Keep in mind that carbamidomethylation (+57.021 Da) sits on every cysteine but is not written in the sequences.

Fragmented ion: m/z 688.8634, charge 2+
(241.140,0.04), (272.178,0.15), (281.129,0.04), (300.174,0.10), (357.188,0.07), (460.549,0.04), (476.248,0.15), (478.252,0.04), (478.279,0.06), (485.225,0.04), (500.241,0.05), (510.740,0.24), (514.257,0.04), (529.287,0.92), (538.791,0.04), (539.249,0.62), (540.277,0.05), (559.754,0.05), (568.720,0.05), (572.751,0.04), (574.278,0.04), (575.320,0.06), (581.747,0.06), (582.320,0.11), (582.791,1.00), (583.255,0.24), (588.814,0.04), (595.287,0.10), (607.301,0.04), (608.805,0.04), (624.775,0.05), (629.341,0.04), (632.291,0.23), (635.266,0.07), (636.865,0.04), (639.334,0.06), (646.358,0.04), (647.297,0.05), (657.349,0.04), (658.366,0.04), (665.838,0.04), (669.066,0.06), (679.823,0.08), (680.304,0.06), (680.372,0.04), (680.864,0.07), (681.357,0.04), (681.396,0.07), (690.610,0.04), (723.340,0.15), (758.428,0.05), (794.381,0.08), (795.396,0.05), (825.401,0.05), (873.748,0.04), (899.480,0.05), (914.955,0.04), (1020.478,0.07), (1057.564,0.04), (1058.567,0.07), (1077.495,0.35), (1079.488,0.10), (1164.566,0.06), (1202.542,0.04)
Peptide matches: unidentified

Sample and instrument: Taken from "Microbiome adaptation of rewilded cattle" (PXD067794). Organism: Bos taurus. Conditions of this sample: material: feces; setting: rewilded free-ranging herd, forest and coastal foraging; extract: microbial cell protein, in-gel tryptic digest. The proteins were cleaved with trypsin. Spectrometer: timsTOF Pro.